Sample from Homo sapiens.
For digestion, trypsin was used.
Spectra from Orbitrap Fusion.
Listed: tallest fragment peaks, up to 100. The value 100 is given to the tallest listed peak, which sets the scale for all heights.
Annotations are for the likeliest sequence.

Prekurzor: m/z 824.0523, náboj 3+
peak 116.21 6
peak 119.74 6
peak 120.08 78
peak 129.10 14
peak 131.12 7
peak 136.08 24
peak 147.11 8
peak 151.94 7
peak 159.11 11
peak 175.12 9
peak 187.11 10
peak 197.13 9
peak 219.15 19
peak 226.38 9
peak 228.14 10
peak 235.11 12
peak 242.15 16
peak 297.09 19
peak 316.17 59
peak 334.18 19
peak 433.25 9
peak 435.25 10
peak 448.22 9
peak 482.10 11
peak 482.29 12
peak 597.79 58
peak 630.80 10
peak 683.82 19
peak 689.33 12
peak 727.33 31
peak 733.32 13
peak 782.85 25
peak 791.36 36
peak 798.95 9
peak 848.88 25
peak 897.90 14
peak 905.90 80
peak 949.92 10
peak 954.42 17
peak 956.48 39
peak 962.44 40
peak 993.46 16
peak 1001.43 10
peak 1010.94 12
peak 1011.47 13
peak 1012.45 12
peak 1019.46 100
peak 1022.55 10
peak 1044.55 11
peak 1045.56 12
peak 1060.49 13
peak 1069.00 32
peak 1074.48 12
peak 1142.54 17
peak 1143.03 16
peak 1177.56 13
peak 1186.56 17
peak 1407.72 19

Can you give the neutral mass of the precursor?
2469.135 Da, calculated as (m/z − 1.00728) × 3.

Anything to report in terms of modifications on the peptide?
Yes, modified as follows: deamidation on N12 and carboxymethylation on C17.

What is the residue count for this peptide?
It contains 22 residues.

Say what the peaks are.
120.08 = immonium F; 159.11 = a2; 175.12 = y1; 187.11 = b2; 228.14 = internal-NL; 235.11 = internal-SF; 316.17 = b3-H2O; 334.18 = b3; 433.25 = b4; 448.22 = internal-SFVN; 597.79 = y10^2; 683.82 = y12^2; 727.33 = y13^2; 782.85 = y14-NH3^2; 791.36 = y14^2; 848.88 = y15^2; 905.90 = y16^2; 962.44 = y17^2; 1010.94 = y18-NH3^2; 1019.46 = y18^2; 1060.49 = y19-NH3^2; 1069.00 = y19^2; 1142.54 = y20^2; 1177.56 = y10-NH3

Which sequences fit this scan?
VSFVNLNDQSGN(+0.98)GDRLC(+58.01)FNVGR, probability 98%

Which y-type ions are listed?
y1, y10, y12, y13, y14, y15, y16, y17, y18, y19 and y20.

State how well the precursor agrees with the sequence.
With a calculated m/z of 824.0520, the error comes to +0.3 ppm.

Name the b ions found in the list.
b2, b3 and b4.

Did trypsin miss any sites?
1 found, after R15.